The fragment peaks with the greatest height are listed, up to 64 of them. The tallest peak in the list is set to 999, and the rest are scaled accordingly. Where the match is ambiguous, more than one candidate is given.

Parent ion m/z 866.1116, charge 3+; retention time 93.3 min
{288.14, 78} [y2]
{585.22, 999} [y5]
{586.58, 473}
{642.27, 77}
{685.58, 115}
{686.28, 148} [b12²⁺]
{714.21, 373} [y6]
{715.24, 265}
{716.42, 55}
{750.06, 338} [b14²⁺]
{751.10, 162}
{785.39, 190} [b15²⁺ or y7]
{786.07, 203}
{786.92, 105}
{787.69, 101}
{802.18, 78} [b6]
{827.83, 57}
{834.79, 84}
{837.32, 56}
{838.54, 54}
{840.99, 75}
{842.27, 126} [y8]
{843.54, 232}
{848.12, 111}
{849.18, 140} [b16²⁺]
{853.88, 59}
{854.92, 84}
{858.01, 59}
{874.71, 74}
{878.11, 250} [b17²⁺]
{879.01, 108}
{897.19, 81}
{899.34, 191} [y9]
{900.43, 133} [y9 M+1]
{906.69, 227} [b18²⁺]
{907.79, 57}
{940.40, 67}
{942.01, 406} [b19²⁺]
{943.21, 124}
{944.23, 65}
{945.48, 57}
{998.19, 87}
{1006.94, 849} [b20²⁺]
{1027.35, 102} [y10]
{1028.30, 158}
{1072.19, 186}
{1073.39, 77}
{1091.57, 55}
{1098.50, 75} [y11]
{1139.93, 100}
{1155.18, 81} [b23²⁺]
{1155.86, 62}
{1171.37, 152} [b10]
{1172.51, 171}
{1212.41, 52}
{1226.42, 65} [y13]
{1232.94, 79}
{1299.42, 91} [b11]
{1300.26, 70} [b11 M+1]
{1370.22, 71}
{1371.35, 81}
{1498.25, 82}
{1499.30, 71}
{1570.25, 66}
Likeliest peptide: [+229.1629]-LGEDSAAAQVQAGAAQGGAEPAELR, 99%
Modified residues: a TMT 6/10/11-plex tag on the N-terminus; Elemental formula: C105[13C]4H179N32[15N]O40; Intensity explained: 54%; Backbone bonds with an ion: 12 of 24; Protein's organism: Mus musculus; Residues whose order the peaks leave open: L1-A6, A7-V10, G13-A14, P21-E23, L24-R25

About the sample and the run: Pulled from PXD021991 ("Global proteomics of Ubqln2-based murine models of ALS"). Organisms in this study: Homo sapiens and Mus musculus. Sample conditions: material: hippocampus; tmt channels: Ubqln2 knockout and wild type littermates mixed; method: TMT10-plex SPS-MS3, Orbitrap Fusion; fraction: 7. Proteins were subjected to digestion with trypsin. The fragments were produced by CID. Fragment tolerance: 0.5 m/z.